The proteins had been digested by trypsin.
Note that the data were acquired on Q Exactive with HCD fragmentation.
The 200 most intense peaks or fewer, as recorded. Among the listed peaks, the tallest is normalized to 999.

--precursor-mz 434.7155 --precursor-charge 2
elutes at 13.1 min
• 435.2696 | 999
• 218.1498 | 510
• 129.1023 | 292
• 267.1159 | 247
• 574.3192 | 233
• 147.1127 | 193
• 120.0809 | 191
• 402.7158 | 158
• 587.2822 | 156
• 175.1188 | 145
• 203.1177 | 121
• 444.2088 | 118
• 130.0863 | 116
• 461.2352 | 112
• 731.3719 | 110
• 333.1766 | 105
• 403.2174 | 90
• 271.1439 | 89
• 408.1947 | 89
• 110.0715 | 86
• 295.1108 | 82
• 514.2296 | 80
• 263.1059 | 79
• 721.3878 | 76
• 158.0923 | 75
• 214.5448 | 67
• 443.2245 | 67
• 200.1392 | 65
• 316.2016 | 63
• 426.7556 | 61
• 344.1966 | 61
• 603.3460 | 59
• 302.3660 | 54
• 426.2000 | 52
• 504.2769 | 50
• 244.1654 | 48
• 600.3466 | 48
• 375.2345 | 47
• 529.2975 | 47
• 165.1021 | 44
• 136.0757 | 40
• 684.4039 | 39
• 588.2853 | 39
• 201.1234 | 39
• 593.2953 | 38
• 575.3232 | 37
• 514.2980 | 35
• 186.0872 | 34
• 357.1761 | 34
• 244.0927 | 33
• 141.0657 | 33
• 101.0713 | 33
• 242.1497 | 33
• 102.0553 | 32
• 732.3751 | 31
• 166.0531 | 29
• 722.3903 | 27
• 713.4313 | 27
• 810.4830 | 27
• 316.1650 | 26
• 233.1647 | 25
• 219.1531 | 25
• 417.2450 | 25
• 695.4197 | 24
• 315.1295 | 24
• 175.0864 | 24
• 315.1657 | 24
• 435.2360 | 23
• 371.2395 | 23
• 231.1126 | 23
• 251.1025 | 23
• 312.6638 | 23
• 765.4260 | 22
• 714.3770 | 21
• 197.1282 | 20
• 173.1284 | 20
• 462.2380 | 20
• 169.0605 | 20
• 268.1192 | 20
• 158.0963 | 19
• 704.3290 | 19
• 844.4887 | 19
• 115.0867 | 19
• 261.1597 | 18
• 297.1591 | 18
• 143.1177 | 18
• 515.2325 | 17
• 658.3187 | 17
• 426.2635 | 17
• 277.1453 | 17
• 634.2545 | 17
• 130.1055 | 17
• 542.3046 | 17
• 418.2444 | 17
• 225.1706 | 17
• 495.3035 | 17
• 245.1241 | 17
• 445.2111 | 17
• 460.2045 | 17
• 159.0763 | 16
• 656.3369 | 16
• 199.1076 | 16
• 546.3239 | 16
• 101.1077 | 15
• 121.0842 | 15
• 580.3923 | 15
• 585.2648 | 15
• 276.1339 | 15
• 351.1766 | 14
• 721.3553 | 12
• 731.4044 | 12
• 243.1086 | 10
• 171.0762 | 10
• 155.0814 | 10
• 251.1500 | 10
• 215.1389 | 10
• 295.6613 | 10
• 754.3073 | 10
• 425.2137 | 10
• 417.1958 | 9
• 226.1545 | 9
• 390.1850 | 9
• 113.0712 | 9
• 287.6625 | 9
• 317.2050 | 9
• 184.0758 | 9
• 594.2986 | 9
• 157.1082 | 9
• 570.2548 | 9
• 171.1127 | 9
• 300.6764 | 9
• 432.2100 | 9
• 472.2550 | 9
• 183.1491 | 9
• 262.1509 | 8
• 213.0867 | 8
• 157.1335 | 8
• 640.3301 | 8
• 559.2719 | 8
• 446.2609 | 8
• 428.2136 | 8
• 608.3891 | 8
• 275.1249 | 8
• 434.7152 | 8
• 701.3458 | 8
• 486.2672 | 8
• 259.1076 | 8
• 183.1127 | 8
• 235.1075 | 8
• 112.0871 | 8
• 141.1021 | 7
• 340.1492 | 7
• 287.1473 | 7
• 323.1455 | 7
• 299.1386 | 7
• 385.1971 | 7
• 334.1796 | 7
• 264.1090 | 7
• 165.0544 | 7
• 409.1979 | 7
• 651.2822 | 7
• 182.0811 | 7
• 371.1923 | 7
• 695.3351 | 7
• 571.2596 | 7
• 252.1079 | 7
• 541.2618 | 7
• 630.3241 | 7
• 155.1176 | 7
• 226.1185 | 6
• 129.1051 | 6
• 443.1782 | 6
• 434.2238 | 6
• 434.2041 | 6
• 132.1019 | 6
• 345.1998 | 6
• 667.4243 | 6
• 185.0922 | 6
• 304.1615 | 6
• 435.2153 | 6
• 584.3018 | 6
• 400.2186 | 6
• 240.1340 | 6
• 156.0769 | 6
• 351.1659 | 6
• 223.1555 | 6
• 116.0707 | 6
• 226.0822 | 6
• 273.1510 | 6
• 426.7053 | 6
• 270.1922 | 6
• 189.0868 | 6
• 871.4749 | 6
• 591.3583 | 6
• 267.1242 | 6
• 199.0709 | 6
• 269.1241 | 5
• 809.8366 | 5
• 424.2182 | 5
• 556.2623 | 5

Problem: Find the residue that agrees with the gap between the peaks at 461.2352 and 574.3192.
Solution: A residue mass of 113.0841, that of leucine or isoleucine (L/I), matches the observed gap of 113.0840.

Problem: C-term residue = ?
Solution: Residue: lysine (K).

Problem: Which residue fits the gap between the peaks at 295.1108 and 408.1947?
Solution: With a residue mass of 113.0841, leucine or isoleucine (L/I) matches the gap of 113.0839.

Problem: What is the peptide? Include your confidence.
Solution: M(+15.99)FIQDAK
How sure: 99%

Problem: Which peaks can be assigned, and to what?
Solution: 101.0713 imm. Q; 101.1077 imm. K; 120.0809 imm. F; 121.0842 imm. F isotope; 129.1023 y1-H2O; 130.0863 y1-NH3; 130.1055 y1-H2O isotope; 147.1127 y1; 200.1392 y2-H2O; 201.1234 y2-NH3; 218.1498 y2; 219.1531 y2 isotope; 231.1126 b2-CH4SO; 233.1647 internal FI-CO; 242.1497 internal IQ; 244.0927 internal QD; 261.1597 internal FI; 267.1159 a2; 268.1192 a2 isotope; 269.1241 a2 2nd isotope; 287.6625 y5++; 295.1108 b2; 315.1295 internal QDA; 315.1657 y3-H2O; 333.1766 y3; 334.1796 y3 isotope; 344.1966 b3-CH4SO; 345.1998 b3-CH4SO isotope; 357.1761 internal IQD; 390.1850 b3-H2O; 402.7158 p-CH4SO++; 403.2174 p-CH4SO++ isotope; 408.1947 b3; 409.1979 b3 isotope; 426.2000 p-NH3++; 426.7053 p-NH3++ isotope; 428.2136 internal IQDA; 434.7152 p++; 435.2153 p++ isotope; 443.2245 y4-H2O; 444.2088 y4-NH3; 445.2111 y4-NH3 isotope; 461.2352 y4; 462.2380 y4 isotope; 472.2550 b4-CH4SO; 574.3192 y5; 575.3232 y5 isotope; 587.2822 b5-CH4SO; 588.2853 b5-CH4SO isotope; 634.2545 b5-NH3; 651.2822 b5; 658.3187 b6-CH4SO; 721.3878 y6; 722.3903 y6 isotope
Apparently also in the isolation window: ANHHLQVELSR [z=3] - 175.1188 y1; 186.0872 b2; 262.1509 y2; 323.1455 b3; 375.2345 y3; 460.2045 b4; 504.2769 y4; 603.3460 y5; 701.3458 b6; 731.4044 y6; 844.4887 y7